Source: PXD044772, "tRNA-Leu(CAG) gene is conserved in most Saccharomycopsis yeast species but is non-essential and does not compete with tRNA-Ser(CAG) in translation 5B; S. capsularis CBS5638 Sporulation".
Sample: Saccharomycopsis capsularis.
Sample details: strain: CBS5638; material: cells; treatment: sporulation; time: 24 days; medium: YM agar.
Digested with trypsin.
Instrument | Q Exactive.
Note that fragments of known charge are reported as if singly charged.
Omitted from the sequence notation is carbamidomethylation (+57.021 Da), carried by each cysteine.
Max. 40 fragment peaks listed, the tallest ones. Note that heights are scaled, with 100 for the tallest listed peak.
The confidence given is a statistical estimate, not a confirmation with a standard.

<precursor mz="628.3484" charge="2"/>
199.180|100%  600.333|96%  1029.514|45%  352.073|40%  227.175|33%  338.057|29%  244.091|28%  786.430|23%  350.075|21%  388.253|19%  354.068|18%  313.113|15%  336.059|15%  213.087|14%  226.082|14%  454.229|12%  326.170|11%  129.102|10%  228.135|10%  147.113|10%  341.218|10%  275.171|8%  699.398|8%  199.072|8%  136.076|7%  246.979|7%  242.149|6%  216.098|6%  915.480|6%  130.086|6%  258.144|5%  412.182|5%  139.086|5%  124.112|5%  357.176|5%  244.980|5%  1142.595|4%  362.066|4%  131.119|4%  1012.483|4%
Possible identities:
1. IINESVPDLQK [0.99]
Modified residues: none; Error: +0.2 ppm; Intensity explained: 72%; Bond coverage: 9 of 10; Neutral mass: 1254.682 Da; Order taken from the database: P7-D8
Identified fragments: 199.180: a2; 600.333: y5; 1029.514: y9; 227.175: b2; 244.091: internal-NE; 786.430: y7; 388.253: y3; 213.087: internal-PD; 226.082: internal-NE-H2O; 454.229: internal-PDLQ; 326.170: internal-PDL; 129.102: y1-H2O; 228.135: internal-IN; 147.113: y1; 341.218: b3; 275.171: y2; 699.398: y6; 242.149: internal-LQ; 216.098: internal-NE-CO; 915.480: y8; 130.086: y1-NH3; 258.144: y2-NH3; 357.176: internal-INE; 1142.595: y10; 1012.483: y9-NH3